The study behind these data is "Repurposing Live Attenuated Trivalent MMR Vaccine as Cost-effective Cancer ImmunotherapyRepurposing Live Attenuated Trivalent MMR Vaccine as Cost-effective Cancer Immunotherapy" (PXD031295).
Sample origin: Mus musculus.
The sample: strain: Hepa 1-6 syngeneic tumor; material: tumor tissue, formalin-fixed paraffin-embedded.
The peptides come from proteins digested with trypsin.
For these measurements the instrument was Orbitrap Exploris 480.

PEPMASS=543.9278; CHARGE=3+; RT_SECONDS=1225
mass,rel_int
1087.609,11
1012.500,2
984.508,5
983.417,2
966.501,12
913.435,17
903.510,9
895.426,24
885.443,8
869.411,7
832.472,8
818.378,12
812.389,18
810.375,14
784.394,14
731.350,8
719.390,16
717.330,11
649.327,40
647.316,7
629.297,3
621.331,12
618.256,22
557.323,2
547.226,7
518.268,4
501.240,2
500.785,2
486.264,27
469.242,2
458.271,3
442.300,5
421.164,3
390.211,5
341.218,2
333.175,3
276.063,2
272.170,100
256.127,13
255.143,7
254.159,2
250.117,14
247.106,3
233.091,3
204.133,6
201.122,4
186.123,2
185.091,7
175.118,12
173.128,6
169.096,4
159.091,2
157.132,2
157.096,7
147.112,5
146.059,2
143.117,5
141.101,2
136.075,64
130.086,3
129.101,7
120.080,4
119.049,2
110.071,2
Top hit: RSLEYYTVAC(cam)DPR [confident, 99%]
Modifications: carbamidomethylation on C10; Precursor mass error: -0.1 ppm; Matched intensity: 66%; Bond coverage: 8 of 12; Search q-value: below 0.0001
Peak identities:
175.118,y1
272.170,y2
547.226,y4
618.256,y5
717.330,y6
818.378,y7
486.264,b4
649.327,b5
812.389,b6
913.435,b7
1012.500,b8
254.159,y2-H2O
255.143,y2-NH3
469.242,b4-NH3
895.426,b7-H2O
458.271,a4
621.331,a5
784.394,a6
885.443,a7
984.508,a8
173.128,int(SL-CO)
201.122,int(SL)
276.063,int(C(cam)D)
136.075,imm(Y)